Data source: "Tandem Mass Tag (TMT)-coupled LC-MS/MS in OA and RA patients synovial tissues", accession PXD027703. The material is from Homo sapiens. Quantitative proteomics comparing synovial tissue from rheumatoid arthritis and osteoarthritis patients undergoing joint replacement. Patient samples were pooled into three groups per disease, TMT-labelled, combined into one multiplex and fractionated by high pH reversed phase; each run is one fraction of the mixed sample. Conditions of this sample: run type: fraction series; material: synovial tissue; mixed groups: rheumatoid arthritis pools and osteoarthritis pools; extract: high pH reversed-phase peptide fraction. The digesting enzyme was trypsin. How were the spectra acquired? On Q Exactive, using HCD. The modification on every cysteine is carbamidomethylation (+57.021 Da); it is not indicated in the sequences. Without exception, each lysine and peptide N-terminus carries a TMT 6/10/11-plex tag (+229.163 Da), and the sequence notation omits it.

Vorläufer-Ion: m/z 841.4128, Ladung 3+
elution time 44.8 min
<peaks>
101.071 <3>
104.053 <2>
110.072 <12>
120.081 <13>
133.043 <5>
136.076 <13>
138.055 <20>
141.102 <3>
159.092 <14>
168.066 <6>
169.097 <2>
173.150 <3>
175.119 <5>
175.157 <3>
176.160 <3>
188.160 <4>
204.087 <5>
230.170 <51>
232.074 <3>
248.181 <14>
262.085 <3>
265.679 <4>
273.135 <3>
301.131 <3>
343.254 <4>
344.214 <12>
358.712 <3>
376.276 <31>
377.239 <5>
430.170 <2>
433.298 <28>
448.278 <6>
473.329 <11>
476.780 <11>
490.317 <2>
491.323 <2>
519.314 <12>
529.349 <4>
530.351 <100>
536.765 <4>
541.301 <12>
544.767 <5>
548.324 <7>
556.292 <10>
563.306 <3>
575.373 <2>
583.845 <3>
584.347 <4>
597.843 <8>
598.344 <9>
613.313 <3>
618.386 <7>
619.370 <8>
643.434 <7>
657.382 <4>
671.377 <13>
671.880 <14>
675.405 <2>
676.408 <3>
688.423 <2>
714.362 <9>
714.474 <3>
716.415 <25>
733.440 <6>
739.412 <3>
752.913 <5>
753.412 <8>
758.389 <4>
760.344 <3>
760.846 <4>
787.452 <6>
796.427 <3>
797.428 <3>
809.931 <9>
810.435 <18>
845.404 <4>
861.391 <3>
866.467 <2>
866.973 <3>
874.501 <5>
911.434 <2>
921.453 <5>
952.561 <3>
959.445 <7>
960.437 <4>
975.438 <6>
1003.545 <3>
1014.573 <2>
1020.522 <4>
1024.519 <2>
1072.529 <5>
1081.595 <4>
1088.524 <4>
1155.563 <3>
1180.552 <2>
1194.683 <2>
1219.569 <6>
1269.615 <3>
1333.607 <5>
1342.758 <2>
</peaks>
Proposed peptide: NPDGTM(+15.99)NLMNWECAIPGK - 75%; alternatively NPDGTMNLM(+15.99)NWECAIPGK - 20%
Source protein: SUMO-conjugating enzyme UBC9 (UBE2I, P63279)
Position in protein: 31-48
Organism: Homo sapiens
Precursor neutral mass: 2521.217 Da
Labelled peaks, taking the likeliest candidate: 376.276 y1 | 433.298 y2 | 530.351 y3 | 265.679 y3^2 | 643.434 y4 | 714.474 y5 | 874.501 y6 | 1003.545 y7 | 344.214 b1 | 556.292 b3 | 613.313 b4 | 714.362 b5 | 861.391 b6 | 975.438 b7 | 1088.524 b8 | 1219.569 b9 | 1333.607 b10 | 1155.563 b9-CH4SO | 1269.615 b10-CH4SO | 430.170 internal NWE | 104.053 imm(M) | 133.043 imm(C(cam)) | 159.092 imm(W) | 230.170 intact tag